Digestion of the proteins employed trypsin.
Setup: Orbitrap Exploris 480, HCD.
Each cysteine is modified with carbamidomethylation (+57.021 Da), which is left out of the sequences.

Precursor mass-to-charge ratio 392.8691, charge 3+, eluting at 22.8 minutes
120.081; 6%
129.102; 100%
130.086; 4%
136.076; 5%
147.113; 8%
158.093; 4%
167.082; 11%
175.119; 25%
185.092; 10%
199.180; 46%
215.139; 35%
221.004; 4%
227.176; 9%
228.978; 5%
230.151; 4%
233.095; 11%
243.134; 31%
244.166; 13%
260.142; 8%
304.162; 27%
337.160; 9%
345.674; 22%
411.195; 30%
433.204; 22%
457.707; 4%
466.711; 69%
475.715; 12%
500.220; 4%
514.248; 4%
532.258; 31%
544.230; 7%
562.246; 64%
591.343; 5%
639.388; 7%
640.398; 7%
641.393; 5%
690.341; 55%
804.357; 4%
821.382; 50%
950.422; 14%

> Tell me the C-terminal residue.
Residue: arginine (R).

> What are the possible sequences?
ILEMKEEER
Assignment confidence: 99%

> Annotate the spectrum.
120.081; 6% [?]
129.102; 100% [?]
130.086; 4% [?]
136.076; 5% [?]
147.113; 8% [?]
158.093; 4% [y1-NH3]
167.082; 11% [?]
175.119; 25% [y1]
185.092; 10% [?]
199.180; 46% [a2]
215.139; 35% [internal-LE-CO]
221.004; 4% [?]
227.176; 9% [b2]
228.978; 5% [?]
230.151; 4% [?]
233.095; 11% [?]
243.134; 31% [internal-LE]
244.166; 13% [?]
260.142; 8% [internal-MK]
304.162; 27% [y2]
337.160; 9% [y5-NH3^2]
345.674; 22% [y5^2]
411.195; 30% [y6^2]
433.204; 22% [y3]
457.707; 4% [?]
466.711; 69% [y7-H2O^2]
475.715; 12% [y7^2]
500.220; 4% [?]
514.248; 4% [?]
532.258; 31% [y8^2]
544.230; 7% [?]
562.246; 64% [y4]
591.343; 5% [?]
639.388; 7% [?]
640.398; 7% [?]
641.393; 5% [?]
690.341; 55% [y5]
804.357; 4% [y6-NH3]
821.382; 50% [y6]
950.422; 14% [y7]